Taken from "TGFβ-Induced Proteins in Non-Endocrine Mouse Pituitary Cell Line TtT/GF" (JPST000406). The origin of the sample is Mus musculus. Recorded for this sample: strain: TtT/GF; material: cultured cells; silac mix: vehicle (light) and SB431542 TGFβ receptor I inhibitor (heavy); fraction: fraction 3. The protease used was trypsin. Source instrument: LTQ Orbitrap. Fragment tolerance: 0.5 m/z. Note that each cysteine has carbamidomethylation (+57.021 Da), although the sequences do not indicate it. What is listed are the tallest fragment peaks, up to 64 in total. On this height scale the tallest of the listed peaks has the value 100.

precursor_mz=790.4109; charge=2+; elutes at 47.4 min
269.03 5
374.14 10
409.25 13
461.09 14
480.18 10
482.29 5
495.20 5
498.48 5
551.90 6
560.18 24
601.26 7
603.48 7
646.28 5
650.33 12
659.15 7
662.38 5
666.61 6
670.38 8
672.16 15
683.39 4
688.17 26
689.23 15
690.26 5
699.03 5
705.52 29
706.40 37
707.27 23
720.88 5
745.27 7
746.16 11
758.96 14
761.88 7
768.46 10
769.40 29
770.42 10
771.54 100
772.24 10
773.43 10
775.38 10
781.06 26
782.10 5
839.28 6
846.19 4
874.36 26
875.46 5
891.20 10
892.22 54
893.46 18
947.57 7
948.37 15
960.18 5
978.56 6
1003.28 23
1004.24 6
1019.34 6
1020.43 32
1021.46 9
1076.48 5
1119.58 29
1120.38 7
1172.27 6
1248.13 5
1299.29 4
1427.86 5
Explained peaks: 409.25 y4; 480.18 y5; 706.40 y7; 892.22 y9; 1020.43 y10; 1119.58 y11; 461.09 b4; 560.18 b5; 688.17 b6; 874.36 b8; 775.38 y8-H2O; 670.38 b6-H2O; 1021.46 y10 isotope
Top hit: SPFEVQVSPEAGAQK(+6.02) 0.99
PTMs: a heavy SILAC label on K15; Molecular formula: C63[13C]6H108N18O24; Theoretical neutral mass: 1578.7985 Da; Mass error: +5.5 ppm; Intensity explained: 34%; Taxon: Mus musculus; Precursor neutral mass: 1578.807 Da; Order taken from the database: S1-E4, V7-S8, P9-E10, G12-K15